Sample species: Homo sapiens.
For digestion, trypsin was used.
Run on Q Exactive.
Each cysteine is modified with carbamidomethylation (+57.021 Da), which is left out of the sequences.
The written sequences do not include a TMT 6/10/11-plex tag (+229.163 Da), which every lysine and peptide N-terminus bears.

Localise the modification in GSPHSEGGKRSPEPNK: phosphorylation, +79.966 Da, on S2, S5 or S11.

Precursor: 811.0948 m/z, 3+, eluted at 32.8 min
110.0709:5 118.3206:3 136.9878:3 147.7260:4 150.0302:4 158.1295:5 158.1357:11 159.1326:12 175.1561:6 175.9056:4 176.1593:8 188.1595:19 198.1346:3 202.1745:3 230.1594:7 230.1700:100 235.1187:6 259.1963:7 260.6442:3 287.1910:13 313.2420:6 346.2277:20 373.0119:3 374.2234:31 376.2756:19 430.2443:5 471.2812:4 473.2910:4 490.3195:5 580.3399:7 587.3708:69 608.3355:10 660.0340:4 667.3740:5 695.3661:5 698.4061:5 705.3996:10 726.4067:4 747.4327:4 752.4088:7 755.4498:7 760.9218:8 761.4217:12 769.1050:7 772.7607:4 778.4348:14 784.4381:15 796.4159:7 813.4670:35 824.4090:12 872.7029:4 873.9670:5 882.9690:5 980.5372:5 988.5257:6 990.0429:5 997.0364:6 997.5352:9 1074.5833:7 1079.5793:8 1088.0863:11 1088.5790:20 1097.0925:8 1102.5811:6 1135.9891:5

The modified residue is S11: GSPHSEGGKRS(ph)PEPNK. ion(s): b5+ at 695.3661, b10++ at 726.4067 and b6+ at 824.4090 | fits: S11 | does not fit: S5. Agreement with b2+ at 374.2234, b4+ at 608.3355 and b6+ at 824.4090 is found for S11 but not for S2.

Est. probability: 99%
What each peak is: 110.0709 -> Imm-H; 230.1700 -> tag ion; 235.1187 -> int. PH; 259.1963 -> a1+; 287.1910 -> b1+; 346.2277 -> a2+; 374.2234 -> b2+; 376.2756 -> y1+; 471.2812 -> b3+; 473.2910 -> y2-NH3+; 490.3195 -> y2+; 580.3399 -> a4+; 587.3708 -> y3+; 608.3355 -> b4+; 667.3740 -> a5+; 695.3661 -> b5+; 698.4061 -> y4-H2O+; 726.4067 -> b10++; 755.4498 -> y10-H3PO4++; 760.9218 -> b11-H3PO4++; 761.4217 -> b11-H3PO4++ iso1; 778.4348 -> precursor-H3PO4+++; 796.4159 -> a6+; 813.4670 -> y5+; 824.4090 -> b6+; 873.9670 -> b13-H3PO4++; 980.5372 -> y14-H3PO4++